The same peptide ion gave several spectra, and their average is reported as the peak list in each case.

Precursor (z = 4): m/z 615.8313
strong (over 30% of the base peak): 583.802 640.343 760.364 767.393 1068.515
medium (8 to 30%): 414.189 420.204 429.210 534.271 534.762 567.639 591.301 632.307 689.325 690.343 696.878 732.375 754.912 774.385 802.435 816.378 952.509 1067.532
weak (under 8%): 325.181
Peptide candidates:
- TFVHFGAPPNILVDGKPHLGTDK	99%
Mods: none | Elemental formula: C114H174N30O31 | Theoretical neutral mass: 2459.2961 Da | Backbone bonds with an ion: 11 of 22 | Stretches of unproven order: T1-F5, P9-N10, G15-K16, P17-L19, G20-K23
Fragment annotation:
- y4, 420.204
- y7, 767.393
- y9, 952.509
- y10, 1067.532
- y10++, 534.271
- y11++, 583.802
- y12++, 640.343
- y13++, 696.878
- y15++, 802.435
- y16+++, 567.639
- b5, 632.307
- b6, 689.325
- b7, 760.364
- b8++, 429.210
- b10, 1068.515
- b10++, 534.762
- b11++, 591.301
- b15-H2O++, 774.385
- a7, 732.375
- internal-PNI, 325.181

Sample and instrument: The sample was obtained from Zea mays. MS2 fragmentation method: CID.